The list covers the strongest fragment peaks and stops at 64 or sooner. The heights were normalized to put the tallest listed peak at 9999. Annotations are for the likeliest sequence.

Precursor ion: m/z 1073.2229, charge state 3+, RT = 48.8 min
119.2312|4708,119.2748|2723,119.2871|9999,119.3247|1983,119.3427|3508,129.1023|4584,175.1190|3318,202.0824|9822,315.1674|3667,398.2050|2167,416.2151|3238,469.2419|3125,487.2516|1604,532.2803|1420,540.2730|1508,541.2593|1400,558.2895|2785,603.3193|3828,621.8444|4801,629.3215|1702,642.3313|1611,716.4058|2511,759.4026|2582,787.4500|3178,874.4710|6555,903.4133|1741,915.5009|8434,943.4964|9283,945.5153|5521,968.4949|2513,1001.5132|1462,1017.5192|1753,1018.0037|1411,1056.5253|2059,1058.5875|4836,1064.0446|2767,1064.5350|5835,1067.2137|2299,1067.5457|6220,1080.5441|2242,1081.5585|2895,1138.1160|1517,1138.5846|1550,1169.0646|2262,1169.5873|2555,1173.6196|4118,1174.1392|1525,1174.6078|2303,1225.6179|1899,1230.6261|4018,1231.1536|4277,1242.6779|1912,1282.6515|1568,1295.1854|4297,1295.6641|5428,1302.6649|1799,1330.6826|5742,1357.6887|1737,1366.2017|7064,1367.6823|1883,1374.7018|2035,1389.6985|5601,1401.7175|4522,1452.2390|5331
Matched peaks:
175.1190: y1+
202.0824: b2+
315.1674: b3+
398.2050: b4-H2O+
416.2151: b4+
469.2419: b5-H2O+
487.2516: b5+
532.2803: y5+
540.2730: b6-H2O+
541.2593: b6-NH3+
558.2895: b6+
603.3193: y6+
629.3215: b7+
716.4058: y7+
759.4026: y15++
787.4500: y8+
874.4710: y9+
945.5153: y10+
968.4949: y29+++
1017.5192: y20++
1056.5253: b11+
1058.5875: y11+
1067.2137: p-H2O+++
1067.5457: p-NH3+++
1080.5441: b21++
1081.5585: y21++
1138.1160: y22++
1173.6196: y12+
1230.6261: y24++
1295.1854: y25++
1302.6649: y13+
1330.6826: y26++
1357.6887: y27-NH3++
1366.2017: y27++
1389.6985: y14+
1401.7175: y28++
1452.2390: y29++
Leading candidate: SNITAAAENAIKSWATAKSEDLASAIAQSAAR [near certain, 99%]
Modifications: none; Elemental formula: C136H225N41O49; Calculated mass: 3216.6375 Da; Precursor error: +2.9 ppm; Share of listed intensity explained: 58%; Bonds covered: 22 of 31; Source protein: Peptidase M16 domain protein (Amuc_0576, B2UPD6); Precursor neutral mass: 3216.647 Da; Order not fixed by the main ion series: S1-N2, N9-A10, S13-A17, Q28-A31

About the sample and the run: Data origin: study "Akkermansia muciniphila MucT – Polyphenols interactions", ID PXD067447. The sample was obtained from Akkermansia muciniphila ATCC BAA-835. The sample: strain: MucT (ATCC BAA-835); material: cells; medium: basal medium; treatment: vehicle control; time: 21 h. Digestion enzyme: trypsin. Instrument and fragmentation method: Orbitrap Exploris 480, HCD.